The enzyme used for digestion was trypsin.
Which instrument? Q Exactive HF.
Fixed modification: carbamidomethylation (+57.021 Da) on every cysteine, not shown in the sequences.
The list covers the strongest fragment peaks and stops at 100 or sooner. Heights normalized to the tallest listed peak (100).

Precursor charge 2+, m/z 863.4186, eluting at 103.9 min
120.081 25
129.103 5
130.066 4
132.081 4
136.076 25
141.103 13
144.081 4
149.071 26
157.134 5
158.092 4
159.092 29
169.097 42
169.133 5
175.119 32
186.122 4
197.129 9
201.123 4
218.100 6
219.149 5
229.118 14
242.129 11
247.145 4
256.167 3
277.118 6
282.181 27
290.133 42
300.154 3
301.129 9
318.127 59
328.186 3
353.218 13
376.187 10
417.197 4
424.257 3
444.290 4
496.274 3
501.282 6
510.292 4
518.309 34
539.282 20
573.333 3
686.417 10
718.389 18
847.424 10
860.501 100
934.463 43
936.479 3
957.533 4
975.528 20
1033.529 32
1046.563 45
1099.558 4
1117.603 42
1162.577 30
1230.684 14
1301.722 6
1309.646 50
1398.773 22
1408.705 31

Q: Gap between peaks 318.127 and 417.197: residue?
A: Gap of 99.070 observed, consistent with residue mass 99.068 for valine (V).

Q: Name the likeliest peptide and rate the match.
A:
1. WMVFEVSEAEPFVR (99%)

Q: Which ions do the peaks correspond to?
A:
120.081	imm F
158.092	y1-17
159.092	imm W
175.119	y1
219.149	VF-28 internal
247.145	VF internal
277.118	FE internal
290.133	a2
318.127	b2
376.187	VFE internal
417.197	b3
501.282	y4-17
518.309	y4
718.389	y6
847.424	y7
934.463	y8
1033.529	y9
1162.577	y10
1309.646	y11
1408.705	y12
Looks chimeric with: LDVPALAADPVSAAFIR (2+), giving b2 229.118, b3 328.186, b5 496.274, y8 860.501, y9 975.528, y10 1046.563, y11 1117.603, y12 1230.684, y13 1301.722, y14 1398.773